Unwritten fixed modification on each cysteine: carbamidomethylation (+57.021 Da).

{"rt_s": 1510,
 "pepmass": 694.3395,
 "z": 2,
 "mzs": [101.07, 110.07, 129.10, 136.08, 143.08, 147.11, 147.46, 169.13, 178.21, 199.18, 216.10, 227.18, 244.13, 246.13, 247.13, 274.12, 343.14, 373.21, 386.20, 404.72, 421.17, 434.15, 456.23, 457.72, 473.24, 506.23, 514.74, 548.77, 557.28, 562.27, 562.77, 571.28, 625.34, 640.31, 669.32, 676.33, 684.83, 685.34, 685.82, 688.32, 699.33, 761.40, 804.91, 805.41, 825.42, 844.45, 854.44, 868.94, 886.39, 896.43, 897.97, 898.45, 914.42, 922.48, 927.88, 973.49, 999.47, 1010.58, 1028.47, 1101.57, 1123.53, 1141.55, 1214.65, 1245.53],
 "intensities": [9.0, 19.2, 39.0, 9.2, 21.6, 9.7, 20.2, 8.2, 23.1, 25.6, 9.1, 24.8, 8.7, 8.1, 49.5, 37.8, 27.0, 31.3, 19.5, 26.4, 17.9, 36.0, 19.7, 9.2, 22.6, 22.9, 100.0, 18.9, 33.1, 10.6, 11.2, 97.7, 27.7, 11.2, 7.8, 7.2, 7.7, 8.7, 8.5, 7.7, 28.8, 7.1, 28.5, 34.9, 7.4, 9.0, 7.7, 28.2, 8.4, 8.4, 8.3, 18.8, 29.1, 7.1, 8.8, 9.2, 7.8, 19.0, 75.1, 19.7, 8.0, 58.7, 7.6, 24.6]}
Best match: AADKSPESQNLID (prob. 99%)
PTMs: none | Elemental formula: C57H94N16O24 | Precursor error: +1.3 ppm | Backbone bonds with an ion: 7 of 12 | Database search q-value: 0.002 | Termini: one end was not made by the enzyme
What each peak is: [(247.13, "y2"), (143.08, "b2"), (386.20, "b4"), (473.24, "b5"), (699.33, "b7"), (914.42, "b9"), (457.72, "b9^2"), (1028.47, "b10"), (514.74, "b10^2"), (1141.55, "b11"), (571.28, "b11^2"), (506.23, "b10-17^2"), (1123.53, "b11-18"), (562.27, "b11-18^2"), (562.77, "b11-17^2"), (685.34, "prec-18^2"), (685.82, "prec-17^2"), (199.18, "internal LI-28"), (216.10, "internal SQ"), (227.18, "internal LI"), (244.13, "internal DK"), (669.32, "internal PESQNL"), (101.07, "immonium Q")]

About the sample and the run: Experimental condition: run type: standard; material: synthetic tryptic peptide pool. Fragmentation by HCD; spectra measured on Orbitrap Fusion ETD. Source: synthetic peptides.